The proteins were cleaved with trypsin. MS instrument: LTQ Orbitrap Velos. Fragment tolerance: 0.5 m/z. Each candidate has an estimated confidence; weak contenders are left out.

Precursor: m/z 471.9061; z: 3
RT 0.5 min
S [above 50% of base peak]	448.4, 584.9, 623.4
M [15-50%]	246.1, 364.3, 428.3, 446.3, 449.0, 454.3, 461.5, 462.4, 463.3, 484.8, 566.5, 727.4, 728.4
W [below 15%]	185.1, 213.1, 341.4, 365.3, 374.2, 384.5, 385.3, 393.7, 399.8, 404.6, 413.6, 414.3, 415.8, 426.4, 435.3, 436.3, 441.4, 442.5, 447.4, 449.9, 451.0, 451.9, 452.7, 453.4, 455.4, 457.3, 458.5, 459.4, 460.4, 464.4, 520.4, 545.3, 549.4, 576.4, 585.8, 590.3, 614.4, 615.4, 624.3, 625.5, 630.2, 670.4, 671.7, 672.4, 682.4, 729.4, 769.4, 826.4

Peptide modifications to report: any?
None to report.

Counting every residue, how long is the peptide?
Residue count: 13.

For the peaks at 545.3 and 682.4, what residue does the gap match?
The difference is 137.1, which corresponds to histidine (H), residue mass 137.1.

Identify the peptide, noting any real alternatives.
#1 APNYSAQHVAEVK: firm, 99%

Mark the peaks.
[(246.1, "y2"), (428.3, "b4-H2O or y4-H2O"), (435.3, "b8++"), (441.4, "y8++"), (446.3, "y4 or b4"), (448.4, "y12+++"), (484.8, "y9++ or b9++"), (520.4, "b10++"), (545.3, "y5"), (566.5, "y10++"), (584.9, "b11++"), (614.4, "y11-H2O++"), (623.4, "y11++"), (671.7, "y12++"), (682.4, "y6")]

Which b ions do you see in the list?
b8, b10 and b11.